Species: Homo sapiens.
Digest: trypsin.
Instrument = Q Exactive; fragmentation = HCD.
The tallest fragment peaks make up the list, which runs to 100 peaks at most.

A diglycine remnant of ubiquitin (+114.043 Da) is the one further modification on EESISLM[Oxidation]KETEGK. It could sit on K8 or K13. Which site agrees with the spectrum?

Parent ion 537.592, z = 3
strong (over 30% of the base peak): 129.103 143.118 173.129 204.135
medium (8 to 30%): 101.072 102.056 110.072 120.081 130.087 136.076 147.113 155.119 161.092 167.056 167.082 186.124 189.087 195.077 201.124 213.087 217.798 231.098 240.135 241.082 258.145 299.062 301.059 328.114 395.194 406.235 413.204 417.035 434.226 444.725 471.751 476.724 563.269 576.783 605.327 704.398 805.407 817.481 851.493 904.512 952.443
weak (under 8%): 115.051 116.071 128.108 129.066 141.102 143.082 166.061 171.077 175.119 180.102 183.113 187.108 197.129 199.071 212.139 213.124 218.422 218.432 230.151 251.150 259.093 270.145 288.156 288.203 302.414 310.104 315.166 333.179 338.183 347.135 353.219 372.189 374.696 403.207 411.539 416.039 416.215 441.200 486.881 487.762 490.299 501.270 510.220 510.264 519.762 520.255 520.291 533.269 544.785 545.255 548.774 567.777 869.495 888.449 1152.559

The ion evidence from y1 at 147.113, y2 at 204.135 and y4 at 434.226 matches a modified K8 and not a modification on K13. Position of the modification: K8. Written out: EESISLM[Oxidation]K[GG]ETEGK.

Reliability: 0.99
Explained peaks: a1 = 102.056, y1-H2O = 129.103, y1-NH3 = 130.087, y1 = 147.113, y2-H2O = 186.124, y2-NH3 = 187.108, y2 = 204.135, a2 = 231.098, b2-H2O = 241.082, b2 = 259.093, int. SIS-H2O = 270.145, int. SIS = 288.156, y3-H2O = 315.166, b3-H2O = 328.114, y3 = 333.179, y6++ = 403.207, y4-H2O = 416.215, y4 = 434.226, b4-H2O = 441.200, y7-CH4SO++ = 444.725, y7++ = 476.724, y8-CH4SO++ = 501.270, y8++ = 533.269, y9-CH4SO++ = 544.785, y5-H2O = 545.255, y5 = 563.269, y9-H2O++ = 567.777, y9++ = 576.783, y6 = 805.407, y7-CH4SO = 888.449, y7 = 952.443, y9 = 1152.559